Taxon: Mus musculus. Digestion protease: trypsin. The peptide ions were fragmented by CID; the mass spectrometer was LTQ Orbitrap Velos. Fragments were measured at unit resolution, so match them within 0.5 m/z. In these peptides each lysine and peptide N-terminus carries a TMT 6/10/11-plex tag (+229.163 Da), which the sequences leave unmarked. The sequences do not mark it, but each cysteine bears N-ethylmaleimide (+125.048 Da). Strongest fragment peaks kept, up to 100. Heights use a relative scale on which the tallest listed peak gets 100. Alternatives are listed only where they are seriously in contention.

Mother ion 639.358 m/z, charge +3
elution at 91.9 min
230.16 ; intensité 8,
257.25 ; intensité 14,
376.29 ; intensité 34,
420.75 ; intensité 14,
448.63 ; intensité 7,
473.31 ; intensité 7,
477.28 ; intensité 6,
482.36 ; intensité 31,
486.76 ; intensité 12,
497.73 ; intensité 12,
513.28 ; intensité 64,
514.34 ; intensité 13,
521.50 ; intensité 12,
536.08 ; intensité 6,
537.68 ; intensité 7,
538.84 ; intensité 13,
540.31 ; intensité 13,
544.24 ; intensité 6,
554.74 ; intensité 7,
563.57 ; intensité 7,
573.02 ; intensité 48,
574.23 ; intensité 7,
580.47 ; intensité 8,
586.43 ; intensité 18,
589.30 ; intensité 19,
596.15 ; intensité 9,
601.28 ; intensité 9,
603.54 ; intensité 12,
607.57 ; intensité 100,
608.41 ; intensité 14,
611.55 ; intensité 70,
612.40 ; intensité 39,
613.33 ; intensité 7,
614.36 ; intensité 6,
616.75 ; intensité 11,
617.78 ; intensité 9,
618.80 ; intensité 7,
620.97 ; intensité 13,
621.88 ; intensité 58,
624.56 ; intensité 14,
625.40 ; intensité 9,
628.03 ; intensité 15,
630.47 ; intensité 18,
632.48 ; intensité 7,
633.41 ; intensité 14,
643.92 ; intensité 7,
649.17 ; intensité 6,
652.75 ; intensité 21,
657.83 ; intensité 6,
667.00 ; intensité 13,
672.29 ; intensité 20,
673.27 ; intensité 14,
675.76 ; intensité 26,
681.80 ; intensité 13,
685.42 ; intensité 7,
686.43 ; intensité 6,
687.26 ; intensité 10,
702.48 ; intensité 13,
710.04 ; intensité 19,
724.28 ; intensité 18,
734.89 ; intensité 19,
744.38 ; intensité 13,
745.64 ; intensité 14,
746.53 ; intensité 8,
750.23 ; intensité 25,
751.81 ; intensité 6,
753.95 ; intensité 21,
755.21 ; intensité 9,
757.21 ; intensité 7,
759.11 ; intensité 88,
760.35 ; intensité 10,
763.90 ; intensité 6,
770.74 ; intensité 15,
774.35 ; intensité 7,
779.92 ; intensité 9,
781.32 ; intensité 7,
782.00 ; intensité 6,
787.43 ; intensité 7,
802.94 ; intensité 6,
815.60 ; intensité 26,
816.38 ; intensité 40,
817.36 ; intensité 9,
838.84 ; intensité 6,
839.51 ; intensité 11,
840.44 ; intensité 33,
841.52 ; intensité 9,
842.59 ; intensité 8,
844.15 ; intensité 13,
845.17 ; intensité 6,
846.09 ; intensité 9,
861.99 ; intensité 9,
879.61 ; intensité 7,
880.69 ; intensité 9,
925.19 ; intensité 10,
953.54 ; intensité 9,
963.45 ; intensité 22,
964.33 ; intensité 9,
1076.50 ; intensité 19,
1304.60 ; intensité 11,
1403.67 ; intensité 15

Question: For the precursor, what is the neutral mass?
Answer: 1915.052 Da, i.e. (m/z − 1.00728) × 3.

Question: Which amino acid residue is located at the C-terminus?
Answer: Lysine, symbol K.

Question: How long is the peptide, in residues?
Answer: 11 residues long.

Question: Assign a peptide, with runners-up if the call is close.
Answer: MVEINFLCVHK (confidence 99%)

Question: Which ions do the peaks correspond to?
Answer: 257.25 (y2^2); 376.29 (y1); 420.75 (y4^2); 473.31 (b6-18^2); 477.28 (y5^2); 482.36 (b6^2); 513.28 (y2); 514.34 (y2 iso1); 538.84 (b7^2); 589.30 (b3); 607.57 (y7^2); 612.40 (y3); 613.33 (y3 iso1); 633.41 (p-18^3); 643.92 (b8-18^2); 652.75 (b8^2); 702.48 (b9^2 or b4); 770.74 (b10^2); 816.38 (b5); 817.36 (b5 iso1); 840.44 (y4); 841.52 (y4 iso1); 953.54 (y5); 963.45 (b6); 964.33 (b6 iso1); 1076.50 (b7); 1304.60 (b8); 1403.67 (b9)

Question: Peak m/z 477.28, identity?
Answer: m/z 477.28 is y5^2: the last 5 residues (LCVHK), charge 2+.